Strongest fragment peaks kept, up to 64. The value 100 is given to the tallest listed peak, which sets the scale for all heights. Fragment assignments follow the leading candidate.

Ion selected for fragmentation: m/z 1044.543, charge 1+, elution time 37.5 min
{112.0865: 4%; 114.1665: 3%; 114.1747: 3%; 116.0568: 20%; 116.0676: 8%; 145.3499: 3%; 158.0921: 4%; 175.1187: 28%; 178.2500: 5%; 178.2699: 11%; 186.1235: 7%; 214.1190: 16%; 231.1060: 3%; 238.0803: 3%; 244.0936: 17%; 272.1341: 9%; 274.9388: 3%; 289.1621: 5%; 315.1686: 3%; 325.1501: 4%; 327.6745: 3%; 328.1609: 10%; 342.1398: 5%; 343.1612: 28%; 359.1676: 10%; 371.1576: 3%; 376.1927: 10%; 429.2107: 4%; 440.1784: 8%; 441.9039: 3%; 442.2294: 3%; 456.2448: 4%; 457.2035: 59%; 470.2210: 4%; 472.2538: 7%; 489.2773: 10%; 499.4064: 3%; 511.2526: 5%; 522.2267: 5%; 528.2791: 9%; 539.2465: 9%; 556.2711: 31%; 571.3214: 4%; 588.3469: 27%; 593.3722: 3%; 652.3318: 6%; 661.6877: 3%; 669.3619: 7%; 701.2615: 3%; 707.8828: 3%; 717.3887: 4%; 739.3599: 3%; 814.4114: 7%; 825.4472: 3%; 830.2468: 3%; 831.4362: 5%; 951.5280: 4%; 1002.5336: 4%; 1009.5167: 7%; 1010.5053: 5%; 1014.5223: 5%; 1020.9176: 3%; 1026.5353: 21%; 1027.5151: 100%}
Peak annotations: y1+ +R at 175.1187; y2+ +N at 289.1621; y3+ +S at 376.1927; y4+ +I at 489.2773; y5+ +V at 588.3469; y6+ +E at 717.3887; y7+ +N at 831.4362; b2+ +NV at 214.1190; b3+ +N at 328.1609; b4+ +E at 457.2035; b5+ +V at 556.2711; b6+ +I at 669.3619; y4-NH3+ at 472.2538; y5-NH3+ at 571.3214; y7-NH3+ at 814.4114; b4-NH3+ at 440.1784; b5-NH3+ at 539.2465; b6-NH3+ at 652.3318; b7-NH3+ at 739.3599; a2+ at 186.1235; a4+ at 429.2107; a5+ at 528.2791; parent-H2O+ at 1026.5353; parent-NH3+ at 1027.5151; internal-NE at 244.0936; internal-ISN at 315.1686; internal-VNE-H2O at 325.1501; internal-VNE at 343.1612; internal-VNEV at 442.2294; internal-NEVI at 456.2448; imm R-NH3 at 112.0865
Possible identities:
1. NVNEVISNR (99%)
Chemical formula: C42H73N15O16
Monoisotopic mass: 1043.5360 Da
Share of listed intensity explained: 74%
Cleavages seen: 7 of 8
Taxon: Homo sapiens
Neutral mass: 1043.536 Da
Order not shown by the fragments: N1-V2

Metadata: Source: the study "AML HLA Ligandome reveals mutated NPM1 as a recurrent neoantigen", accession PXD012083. The sample derives from Homo sapiens. Conditions of this sample: clinical group: acute myeloid leukemia; extract: HLA-bound peptides (immunoprecipitation). The spectra come from peptides that were not subjected to protease digestion. Precursors were fragmented using HCD.